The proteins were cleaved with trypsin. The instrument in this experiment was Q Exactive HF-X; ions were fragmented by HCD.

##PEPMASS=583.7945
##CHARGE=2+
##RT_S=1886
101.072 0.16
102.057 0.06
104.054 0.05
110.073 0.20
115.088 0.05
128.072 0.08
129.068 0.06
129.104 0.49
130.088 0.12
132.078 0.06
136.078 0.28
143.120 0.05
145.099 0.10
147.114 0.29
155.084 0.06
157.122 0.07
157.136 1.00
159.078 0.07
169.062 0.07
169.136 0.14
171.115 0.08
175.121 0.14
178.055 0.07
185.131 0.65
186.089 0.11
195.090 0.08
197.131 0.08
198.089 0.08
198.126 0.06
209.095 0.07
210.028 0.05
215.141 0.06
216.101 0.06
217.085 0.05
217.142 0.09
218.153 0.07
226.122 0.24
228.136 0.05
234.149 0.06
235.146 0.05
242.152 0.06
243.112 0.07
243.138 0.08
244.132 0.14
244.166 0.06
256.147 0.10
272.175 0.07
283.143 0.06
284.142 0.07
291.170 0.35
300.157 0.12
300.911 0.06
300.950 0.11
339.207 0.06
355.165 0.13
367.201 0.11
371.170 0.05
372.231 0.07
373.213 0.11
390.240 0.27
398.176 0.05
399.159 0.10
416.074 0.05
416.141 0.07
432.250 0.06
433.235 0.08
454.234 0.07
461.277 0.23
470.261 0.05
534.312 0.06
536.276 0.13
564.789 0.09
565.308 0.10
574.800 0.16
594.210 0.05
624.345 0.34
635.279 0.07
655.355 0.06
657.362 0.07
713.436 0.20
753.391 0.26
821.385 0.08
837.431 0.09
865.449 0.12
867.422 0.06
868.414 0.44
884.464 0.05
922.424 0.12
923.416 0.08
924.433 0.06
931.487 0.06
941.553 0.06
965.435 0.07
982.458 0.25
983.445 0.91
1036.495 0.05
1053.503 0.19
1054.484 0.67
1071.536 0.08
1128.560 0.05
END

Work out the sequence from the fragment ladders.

The precursor appears at m/z 583.7945 with charge 2+; its neutral mass is 1165.574 Da.

From a start of water plus a proton (19.018), the y ions read from the C-terminal end:
y1 147.114: +128.096 = K
y2 234.149: +87.035 = S
y3 291.170: +57.021 = G
y4 390.240: +99.070 = V
y5 461.277: +71.037 = A
y6 624.345: +163.068 = Y
y7 753.391: +129.046 = E
y8 867.422: +114.031 = N
y9 982.458: +115.036 = D
y10 1053.503: +71.045 = A
Step from the final y ion to the whole peptide (MH+): 113.08 = L/I

b series read N-terminus first; origin at a proton (1.007):
b2 185.131: +184.124 = a gap, perhaps A + L/I
b3 300.157: +115.026 = D

Record: peptide IADNEYAVGSK, matched; mass 1165.562 Da, calculated. The ladders do not distinguish L from I.

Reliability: 99%
Peak annotations: 157.136 [a2]; 185.131 [b2]; 129.104 [y1-H2O]; 291.170 [y3]; 624.345 [y6]; 147.114 [y1]; 136.078 [Y immonium]; 390.240 [y4]; 753.391 [y7]; 982.458 [y9]; 226.122 [int VGS-H2O]; 461.277 [y5]; 1053.503 [y10]; 244.132 [int VGS]; 300.157 [b3]; 130.088 [y1-NH3]; 373.213 [y4-NH3]; 965.435 [y9-NH3]; 372.231 [y4-H2O]; 102.057 [E immonium]; 867.422 [y8]; 234.149 [y2]; 228.136 [int AVG]